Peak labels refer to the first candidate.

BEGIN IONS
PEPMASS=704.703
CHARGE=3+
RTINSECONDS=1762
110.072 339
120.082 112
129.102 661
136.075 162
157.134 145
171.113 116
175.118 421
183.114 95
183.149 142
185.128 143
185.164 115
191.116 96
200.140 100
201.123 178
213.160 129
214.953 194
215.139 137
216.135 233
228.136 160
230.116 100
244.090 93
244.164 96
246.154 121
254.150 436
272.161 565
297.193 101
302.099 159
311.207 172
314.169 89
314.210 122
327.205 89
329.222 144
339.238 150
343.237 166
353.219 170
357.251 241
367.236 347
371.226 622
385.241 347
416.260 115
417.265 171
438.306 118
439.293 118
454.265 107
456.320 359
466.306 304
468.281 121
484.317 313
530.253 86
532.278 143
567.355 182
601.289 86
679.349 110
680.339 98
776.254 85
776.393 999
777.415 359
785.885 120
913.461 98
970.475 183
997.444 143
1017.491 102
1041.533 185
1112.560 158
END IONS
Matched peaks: 110.072 (H immonium), 120.082 (F immonium), 175.118 (y1), 216.135 (b2), 254.150 (internal SLA-18), 272.161 (internal SLA), 311.207 (b3-18), 329.222 (b3), 532.278 (y6), 679.349 (y7), 776.393 (y8), 785.885 (y17^2), 913.461 (y9), 970.475 (y10), 1041.533 (y11), 1112.560 (y12)
Plausible peptides:
- SKLNVNGSSLAAGHPFAATGGR | 99%
Mods: none | Calculated monoisotopic mass: 2111.0872 Da | Explained intensity: 34% | Bonds covered: 11 of 21 | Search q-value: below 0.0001 | Neutral mass: 2111.087 Da | Stretches of unproven order: S1-K2, N4-V5, N6-L10, A17-G21

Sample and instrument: Taxonomy: Mycobacterium tuberculosis. The sample: material: cells; medium: Middlebrook 7H9 with OADC; extract: whole-cell lysate, in-gel trypsin digest. Proteolytic enzyme: trypsin. Mass spectrometer used: Q Exactive.